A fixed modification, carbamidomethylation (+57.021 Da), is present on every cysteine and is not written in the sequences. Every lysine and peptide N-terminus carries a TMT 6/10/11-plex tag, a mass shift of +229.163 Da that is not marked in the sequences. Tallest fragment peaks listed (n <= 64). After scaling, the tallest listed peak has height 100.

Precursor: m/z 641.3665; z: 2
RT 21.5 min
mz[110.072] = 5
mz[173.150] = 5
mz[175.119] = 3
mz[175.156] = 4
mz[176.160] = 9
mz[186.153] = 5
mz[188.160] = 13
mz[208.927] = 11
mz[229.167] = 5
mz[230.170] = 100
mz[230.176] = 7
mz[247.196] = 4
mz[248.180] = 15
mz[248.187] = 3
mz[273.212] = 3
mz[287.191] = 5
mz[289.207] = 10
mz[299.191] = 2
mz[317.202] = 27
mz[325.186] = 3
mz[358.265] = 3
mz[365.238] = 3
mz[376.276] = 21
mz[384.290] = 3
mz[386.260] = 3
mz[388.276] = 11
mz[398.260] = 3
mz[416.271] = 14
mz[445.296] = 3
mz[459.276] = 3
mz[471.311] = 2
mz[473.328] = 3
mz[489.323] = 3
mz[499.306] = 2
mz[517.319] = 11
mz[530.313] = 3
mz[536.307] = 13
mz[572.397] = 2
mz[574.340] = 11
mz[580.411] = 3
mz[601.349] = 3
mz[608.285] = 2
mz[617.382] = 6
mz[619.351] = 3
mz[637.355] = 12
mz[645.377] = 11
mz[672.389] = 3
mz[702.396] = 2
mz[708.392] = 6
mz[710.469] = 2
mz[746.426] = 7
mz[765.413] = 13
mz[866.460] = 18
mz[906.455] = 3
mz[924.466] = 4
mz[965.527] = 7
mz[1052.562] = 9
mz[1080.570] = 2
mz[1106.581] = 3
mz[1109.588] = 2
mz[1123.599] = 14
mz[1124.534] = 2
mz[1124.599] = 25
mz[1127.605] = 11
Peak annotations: cleaved tag at 230.170; a1 at 289.207; b1 at 317.202; y1-H2O at 358.265; y1 at 376.276; a2 at 388.276; b2-H2O at 398.260; b2 at 416.271; a3 at 489.323; b3-H2O at 499.306; b3 at 517.319; y2 at 536.307; b4 at 574.340; a5 at 617.382; y3 at 637.355; b5 at 645.377; y4 at 708.392; b6 at 746.426; y5 at 765.413; y6 at 866.460; b7 at 906.455; y7 at 965.527
Rank 1: SVTGATCK
Posterior probability: 99%
Other candidates: -
Mods: only the fixed ones
Calculated monoisotopic mass: 1280.7164 Da
Mass error: +1.6 ppm
Explained intensity: 59%
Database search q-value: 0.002
Taxon: Homo sapiens

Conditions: The sample was sourced from Homo sapiens. Experimental condition: run type: fraction series; material: cells; fraction: 5. The proteins had been digested by trypsin. For these measurements the instrument was Q Exactive HF and fragmentation was done by HCD.